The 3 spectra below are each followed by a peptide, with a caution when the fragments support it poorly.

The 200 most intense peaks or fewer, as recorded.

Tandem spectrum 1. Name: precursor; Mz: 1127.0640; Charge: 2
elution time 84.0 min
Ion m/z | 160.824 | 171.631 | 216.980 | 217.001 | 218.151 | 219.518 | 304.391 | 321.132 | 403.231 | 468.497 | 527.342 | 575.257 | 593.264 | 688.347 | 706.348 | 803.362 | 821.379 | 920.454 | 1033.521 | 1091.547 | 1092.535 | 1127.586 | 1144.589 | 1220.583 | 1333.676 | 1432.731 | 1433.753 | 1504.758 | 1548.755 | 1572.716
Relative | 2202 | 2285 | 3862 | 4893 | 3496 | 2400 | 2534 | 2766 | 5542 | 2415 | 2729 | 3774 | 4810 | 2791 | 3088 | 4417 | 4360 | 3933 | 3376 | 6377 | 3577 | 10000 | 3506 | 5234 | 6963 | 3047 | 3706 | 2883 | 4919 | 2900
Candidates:
1. (+42.01)-LGEHNIDVLEGNEQFINAAK | 0.40
Annotation: 218.151 y2, 403.231 y4, 575.257 b5-H2O, 593.264 b5, 688.347 b6-H2O, 706.348 b6, 803.362 b7-H2O, 821.379 b7, 920.454 b8, 1033.521 b9, 1091.547 y10, 1220.583 y11, 1333.676 y12, 1432.731 y13, 1572.716 b14-H2O

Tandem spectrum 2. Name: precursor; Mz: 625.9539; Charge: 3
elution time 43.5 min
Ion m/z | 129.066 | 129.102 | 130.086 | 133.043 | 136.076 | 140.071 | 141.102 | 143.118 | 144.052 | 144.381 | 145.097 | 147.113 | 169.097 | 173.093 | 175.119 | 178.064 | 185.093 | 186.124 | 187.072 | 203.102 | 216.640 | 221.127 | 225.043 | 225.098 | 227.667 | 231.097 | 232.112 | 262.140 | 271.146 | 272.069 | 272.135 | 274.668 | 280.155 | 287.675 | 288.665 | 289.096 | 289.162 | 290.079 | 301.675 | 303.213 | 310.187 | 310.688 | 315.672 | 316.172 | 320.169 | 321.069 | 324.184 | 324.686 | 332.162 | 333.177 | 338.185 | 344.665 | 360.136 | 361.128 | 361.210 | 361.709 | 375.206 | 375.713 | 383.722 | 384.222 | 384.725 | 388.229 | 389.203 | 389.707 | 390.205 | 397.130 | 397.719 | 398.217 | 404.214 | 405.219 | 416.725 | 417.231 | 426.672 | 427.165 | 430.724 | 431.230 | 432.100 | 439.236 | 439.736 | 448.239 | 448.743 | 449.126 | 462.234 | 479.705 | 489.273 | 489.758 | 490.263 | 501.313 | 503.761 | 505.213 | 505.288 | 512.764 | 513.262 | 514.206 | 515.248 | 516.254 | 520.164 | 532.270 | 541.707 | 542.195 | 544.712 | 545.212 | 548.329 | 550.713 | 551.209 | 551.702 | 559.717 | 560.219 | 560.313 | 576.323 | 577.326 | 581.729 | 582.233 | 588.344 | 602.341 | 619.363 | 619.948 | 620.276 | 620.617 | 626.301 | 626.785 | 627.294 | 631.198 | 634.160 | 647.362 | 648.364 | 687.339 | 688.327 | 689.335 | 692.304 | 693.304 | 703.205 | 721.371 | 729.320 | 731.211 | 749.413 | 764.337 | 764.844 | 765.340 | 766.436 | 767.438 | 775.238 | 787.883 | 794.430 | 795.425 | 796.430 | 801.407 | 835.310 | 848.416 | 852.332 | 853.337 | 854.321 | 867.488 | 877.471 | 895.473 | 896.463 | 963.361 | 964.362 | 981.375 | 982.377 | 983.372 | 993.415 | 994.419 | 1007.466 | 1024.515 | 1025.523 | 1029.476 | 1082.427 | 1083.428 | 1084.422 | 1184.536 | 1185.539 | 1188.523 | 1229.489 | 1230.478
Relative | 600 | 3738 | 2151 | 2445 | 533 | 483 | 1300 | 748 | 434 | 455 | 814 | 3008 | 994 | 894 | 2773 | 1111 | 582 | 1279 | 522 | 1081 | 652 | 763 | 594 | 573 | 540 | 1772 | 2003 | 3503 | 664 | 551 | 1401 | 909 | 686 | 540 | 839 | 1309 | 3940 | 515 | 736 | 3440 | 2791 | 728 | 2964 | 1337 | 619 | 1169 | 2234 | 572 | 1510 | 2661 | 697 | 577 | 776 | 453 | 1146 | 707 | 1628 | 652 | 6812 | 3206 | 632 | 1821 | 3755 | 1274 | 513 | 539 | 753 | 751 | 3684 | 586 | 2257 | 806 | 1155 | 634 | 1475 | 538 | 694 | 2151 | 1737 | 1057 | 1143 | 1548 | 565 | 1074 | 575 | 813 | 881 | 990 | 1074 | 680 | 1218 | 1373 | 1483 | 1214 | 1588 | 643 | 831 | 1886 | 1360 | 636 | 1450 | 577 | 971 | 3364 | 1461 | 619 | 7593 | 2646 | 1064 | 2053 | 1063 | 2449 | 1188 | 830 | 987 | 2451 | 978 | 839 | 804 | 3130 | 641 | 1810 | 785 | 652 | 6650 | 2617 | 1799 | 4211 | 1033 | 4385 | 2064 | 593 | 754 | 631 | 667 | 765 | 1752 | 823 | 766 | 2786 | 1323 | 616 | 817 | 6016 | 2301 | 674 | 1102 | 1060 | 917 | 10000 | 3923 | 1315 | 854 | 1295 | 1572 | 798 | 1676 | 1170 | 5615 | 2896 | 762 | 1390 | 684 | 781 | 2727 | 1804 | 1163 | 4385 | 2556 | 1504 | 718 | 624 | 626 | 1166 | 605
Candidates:
1. RYK(+57.02)AAFTEC(+57.02)C(+57.02)QAADK | 0.65
2. (+57.02)-RYKAAFTEC(+57.02)C(+57.02)QAADK | 0.05
The fragments leave the site open.
Annotation, taking the likeliest candidate: 129.102 y1-H2O, 130.086 y1-NH3, 133.043 C(cam) immonium, 136.076 Y immonium, 147.113 y1, 187.072 int(AD), 203.102 int(TE-CO), 231.097 int(TE), 262.140 y2, 272.069 int(EC(+57.02)-H2O), 280.155 b4-NH3^2, 288.665 b4^2, 289.096 int(C(+57.02)Q), 290.079 int(EC(+57.02)), 315.672 b5-NH3^2, 316.172 b5-NH3^2 iso1, 320.169 b2, 321.069 int(C(+57.02)C(+57.02)), 324.184 b5^2, 324.686 b5^2 iso1, 333.177 y3, 360.136 int(C(+57.02)QA), 389.203 b6-NH3^2, 389.707 b6-NH3^2 iso1, 397.719 b6^2, 398.217 b6^2 iso1, 404.214 y4, 405.219 y4 iso1, 426.672 y7^2, 439.236 b7-H2O^2, 439.736 b7-H2O^2 iso1, 448.239 b7^2, 448.743 b7^2 iso1, 449.126 int(C(+57.02)C(+57.02)Q), 503.761 b8-H2O^2, 505.288 b3, 512.764 b8^2, 513.262 b8^2 iso1, 515.248 y5-NH3, 516.254 y5-NH3 iso1, 520.164 int(C(+57.02)C(+57.02)QA), 532.270 y5, 541.707 y9^2, 548.329 a4, 576.323 b4, 577.326 b4 iso1, 619.363 a5, 619.948 parent-H2O^3, 647.362 b5, 648.364 b5 iso1, 692.304 y6, 693.304 y6 iso1, 766.436 a6, 767.438 a6 iso1, 794.430 b6, 835.310 y7-NH3, 852.332 y7, 853.337 y7 iso1, 867.488 a7, 877.471 b7-H2O, 895.473 b7, 963.361 y8-H2O, 964.362 y8-H2O iso1, 981.375 y8, 982.377 y8 iso1, 983.372 y8 iso2, 1024.515 b8, 1025.523 b8 iso1, 1082.427 y9, 1083.428 y9 iso1, 1084.422 y9 iso2, 1184.536 b9, 1185.539 b9 iso1, 1229.489 y10

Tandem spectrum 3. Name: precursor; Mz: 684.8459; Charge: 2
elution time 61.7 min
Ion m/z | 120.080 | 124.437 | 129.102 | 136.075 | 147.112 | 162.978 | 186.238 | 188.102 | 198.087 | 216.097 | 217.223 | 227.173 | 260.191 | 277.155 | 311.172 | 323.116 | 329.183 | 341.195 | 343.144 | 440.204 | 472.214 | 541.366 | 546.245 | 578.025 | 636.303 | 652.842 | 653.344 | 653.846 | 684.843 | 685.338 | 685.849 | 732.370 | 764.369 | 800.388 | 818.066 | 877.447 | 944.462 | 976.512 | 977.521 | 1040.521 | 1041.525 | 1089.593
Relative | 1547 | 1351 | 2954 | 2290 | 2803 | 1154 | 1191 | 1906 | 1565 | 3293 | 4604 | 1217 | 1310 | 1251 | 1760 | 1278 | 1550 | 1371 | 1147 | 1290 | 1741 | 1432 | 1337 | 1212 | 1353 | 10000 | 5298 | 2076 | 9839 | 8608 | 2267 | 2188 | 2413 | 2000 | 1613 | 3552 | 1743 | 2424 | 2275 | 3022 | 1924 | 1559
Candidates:
1. NTLYLQM(+15.99)NS(+27.99)LK | 0.85
Modified residues: oxidation on M7 and formylation on S9; Matched intensity: 44%; Bonds covered: 6 of 10; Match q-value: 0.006; Protein's organism: Homo sapiens; Residues the ladder does not order: N1-T2, M7-L10
Annotation: 129.102 y1-H2O, 136.075 Y immonium, 147.112 y1, 188.102 a2, 198.087 b2-H2O, 216.097 b2, 311.172 b3-H2O, 329.183 b3, 636.303 y5, 684.843 parent^2, 764.369 y6, 877.447 y7, 976.512 y8-CH4SO, 977.521 y8-CH4SO iso1, 1040.521 y8, 1041.525 y8 iso1, 1089.593 y9-CH4SO

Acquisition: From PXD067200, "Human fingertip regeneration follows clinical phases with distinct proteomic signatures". The sample material stems from Homo sapiens. The proteins had been digested by trypsin. Acquisition was done on Q Exactive HF.